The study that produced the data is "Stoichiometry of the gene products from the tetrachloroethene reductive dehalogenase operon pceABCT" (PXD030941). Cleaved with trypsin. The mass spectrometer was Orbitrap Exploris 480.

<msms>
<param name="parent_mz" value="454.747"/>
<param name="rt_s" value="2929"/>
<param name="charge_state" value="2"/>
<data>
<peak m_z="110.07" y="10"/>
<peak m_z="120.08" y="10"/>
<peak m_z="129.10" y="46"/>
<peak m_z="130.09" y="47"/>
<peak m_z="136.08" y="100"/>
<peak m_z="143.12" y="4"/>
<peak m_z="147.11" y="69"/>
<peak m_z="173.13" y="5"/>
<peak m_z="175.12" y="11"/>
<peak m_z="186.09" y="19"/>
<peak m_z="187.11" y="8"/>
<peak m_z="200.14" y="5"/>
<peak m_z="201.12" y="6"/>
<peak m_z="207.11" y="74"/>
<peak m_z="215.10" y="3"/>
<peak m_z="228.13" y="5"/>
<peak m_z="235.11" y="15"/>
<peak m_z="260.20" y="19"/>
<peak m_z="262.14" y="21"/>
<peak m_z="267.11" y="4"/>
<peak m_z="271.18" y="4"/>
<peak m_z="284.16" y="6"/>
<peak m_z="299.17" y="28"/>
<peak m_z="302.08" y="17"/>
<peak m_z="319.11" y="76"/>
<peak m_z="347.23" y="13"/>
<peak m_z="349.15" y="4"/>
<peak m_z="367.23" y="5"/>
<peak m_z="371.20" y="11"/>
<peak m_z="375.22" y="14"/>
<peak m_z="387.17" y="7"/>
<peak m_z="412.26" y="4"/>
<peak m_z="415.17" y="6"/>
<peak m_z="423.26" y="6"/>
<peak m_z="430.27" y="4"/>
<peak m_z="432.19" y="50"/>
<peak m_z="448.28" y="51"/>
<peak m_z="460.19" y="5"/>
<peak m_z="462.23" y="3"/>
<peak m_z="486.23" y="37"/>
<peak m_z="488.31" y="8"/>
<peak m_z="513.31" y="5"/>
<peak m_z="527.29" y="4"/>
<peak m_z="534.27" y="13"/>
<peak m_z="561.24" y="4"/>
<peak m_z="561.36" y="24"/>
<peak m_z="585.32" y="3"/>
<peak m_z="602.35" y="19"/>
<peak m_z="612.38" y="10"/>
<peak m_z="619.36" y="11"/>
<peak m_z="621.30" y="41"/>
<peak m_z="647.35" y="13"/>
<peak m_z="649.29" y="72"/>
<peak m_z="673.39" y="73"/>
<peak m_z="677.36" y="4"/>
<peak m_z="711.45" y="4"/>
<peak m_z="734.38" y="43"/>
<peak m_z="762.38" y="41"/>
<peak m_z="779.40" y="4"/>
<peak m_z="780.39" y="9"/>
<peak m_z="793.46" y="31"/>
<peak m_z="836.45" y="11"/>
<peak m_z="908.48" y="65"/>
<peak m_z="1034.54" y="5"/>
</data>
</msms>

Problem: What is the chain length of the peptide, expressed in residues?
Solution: Residues: 7.

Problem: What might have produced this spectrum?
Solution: DVRDYLK
Estimated confidence: confident, 99%
Next best: none found

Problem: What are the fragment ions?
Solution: 129.10 is y1-H2O, 130.09 is y1-NH3, 136.08 is imm(Y), 147.11 is y1, 187.11 is a2, 215.10 is b2, 235.11 is b4-NH3^2+, 260.20 is y2, 371.20 is b3, 423.26 is y3, 486.23 is b4, 534.27 is internal-VRDY, 621.30 is a5, 649.29 is b5, 677.36 is y5-NH3, 734.38 is a6, 762.38 is b6, 793.46 is y6, 908.48 is prec

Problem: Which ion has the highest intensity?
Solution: At m/z 136.08: imm(Y), corresponding to the immonium ion of tyrosine.

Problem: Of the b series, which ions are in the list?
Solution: b2, b3, b4, b5 and b6.